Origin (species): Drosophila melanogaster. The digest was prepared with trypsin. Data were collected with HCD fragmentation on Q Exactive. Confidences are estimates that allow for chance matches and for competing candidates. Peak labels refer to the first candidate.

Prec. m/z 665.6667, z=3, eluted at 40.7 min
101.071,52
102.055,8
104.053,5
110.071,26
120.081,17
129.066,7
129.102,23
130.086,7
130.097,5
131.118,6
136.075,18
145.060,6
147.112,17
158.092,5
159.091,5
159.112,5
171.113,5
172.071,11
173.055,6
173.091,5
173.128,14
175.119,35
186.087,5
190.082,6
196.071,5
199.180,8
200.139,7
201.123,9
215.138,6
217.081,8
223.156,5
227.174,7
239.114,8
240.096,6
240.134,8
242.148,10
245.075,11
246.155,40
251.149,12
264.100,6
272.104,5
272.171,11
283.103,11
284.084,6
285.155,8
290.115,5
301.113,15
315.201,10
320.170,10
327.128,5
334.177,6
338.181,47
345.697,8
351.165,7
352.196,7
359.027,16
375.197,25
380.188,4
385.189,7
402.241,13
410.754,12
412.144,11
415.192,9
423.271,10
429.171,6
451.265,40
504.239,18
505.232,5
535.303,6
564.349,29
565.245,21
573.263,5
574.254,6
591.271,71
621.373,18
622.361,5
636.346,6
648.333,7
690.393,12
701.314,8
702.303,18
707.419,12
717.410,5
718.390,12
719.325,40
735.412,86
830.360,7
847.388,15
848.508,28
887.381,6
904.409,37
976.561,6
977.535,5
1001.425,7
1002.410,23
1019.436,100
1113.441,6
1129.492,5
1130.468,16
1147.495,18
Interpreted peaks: 175.12 is y1 +R; 246.16 is y2 +A; 375.20 is y3 +E; 504.24 is y4 +E; 591.27 is y5 +S; 719.33 is y6 +Q; 847.39 is y7 +Q; 904.41 is y8 +G; 1019.44 is y9 +N[Deamidated]; 1147.50 is y10 +Q; 574.25 is y10(2+); 201.12 is b2 +VT; 338.18 is b3 +H; 451.27 is b4 +L; 564.35 is b5 +L; 621.37 is b6 +G; 735.41 is b7 +N; 976.56 is b9 +IQ; 158.09 is y1-NH3; 573.26 is y5-H2O; 701.31 is y6-H2O; 702.30 is y6-NH3; 351.17 is y6-H2O(2+); 830.36 is y7-NH3; 415.19 is y7-H2O(2+); 887.38 is y8-NH3; 1001.43 is y9-H2O; 1002.41 is y9-NH3; 1129.49 is y10-H2O; 1130.47 is y10-NH3; 565.25 is y10-H2O(2+); 320.17 is b3-H2O; 718.39 is b7-NH3; 173.13 is a2; 423.27 is a4; 707.42 is a7; 145.06 is internal N[Deamidated]G-CO; 171.11 is internal LG; 172.07 is internal GN; 173.06 is internal N[Deamidated]G; 186.09 is internal GQ; 199.18 is internal LL-CO; 217.08 is internal SE; 223.16 is internal HL-CO; 227.17 is internal LL; 239.11 is internal TH; 242.15 is internal IQ; 251.15 is internal HL; 285.16 is internal LGN; 301.11 is internal QN[Deamidated]G; 352.20 is internal THL; 429.17 is internal QN[Deamidated]GQ; 101.07 is immonium Q; 102.06 is immonium E; 110.07 is immonium H
Proposed sequence: VTHLLGNIQN[Deamidated]GQQSEEAR
Probability: 90%
PTMs: deamidation on N10 | Elemental formula: C82H135N27O31 | Calculated mass: 1993.9817 Da | Cleavages seen: 16 of 17 | Source protein: FI07923p (Karybeta3, Q9VN44) | Position in protein: 39-56 | Taxon: Drosophila melanogaster | Order taken from the database: V1-T2